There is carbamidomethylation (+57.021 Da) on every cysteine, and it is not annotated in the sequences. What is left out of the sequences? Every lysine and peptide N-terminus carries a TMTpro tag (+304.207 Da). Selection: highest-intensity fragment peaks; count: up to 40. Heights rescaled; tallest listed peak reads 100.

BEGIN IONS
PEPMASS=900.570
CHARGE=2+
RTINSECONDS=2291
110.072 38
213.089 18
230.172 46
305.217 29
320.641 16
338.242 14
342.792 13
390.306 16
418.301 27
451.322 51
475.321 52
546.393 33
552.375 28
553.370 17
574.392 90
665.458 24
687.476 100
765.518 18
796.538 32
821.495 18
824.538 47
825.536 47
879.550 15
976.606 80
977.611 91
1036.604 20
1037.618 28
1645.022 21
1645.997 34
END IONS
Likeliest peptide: LGVLHPDVITK
Probability correct: 99%
Theoretical neutral mass: 1799.1166 Da | Species: Mus musculus | Measured neutral mass: 1799.125 Da | Stretches of unproven order: none
Fragment annotation: y1 (451.322), y2 (552.375), y3 (665.458), y5 (879.550), y6 (976.606), b1 (418.301), b2 (475.321), b3 (574.392), b4 (687.476), b5 (824.538), b7 (1036.604), a1 (390.306), a3 (546.393), a5 (796.538), int. PD (213.089), imm(H) (110.072), intact tag (305.217), b5 13C (825.536), y6 13C (977.611)

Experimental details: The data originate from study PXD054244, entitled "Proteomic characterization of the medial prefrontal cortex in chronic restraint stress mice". The analysed material came from Mus musculus. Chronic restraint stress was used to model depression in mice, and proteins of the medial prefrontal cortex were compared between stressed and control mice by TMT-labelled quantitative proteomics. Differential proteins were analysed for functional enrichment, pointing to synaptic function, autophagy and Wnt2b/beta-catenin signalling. Conditions of this sample: material: medial prefrontal cortex. The proteins had been digested by trypsin. Data were collected on Orbitrap Fusion Lumos.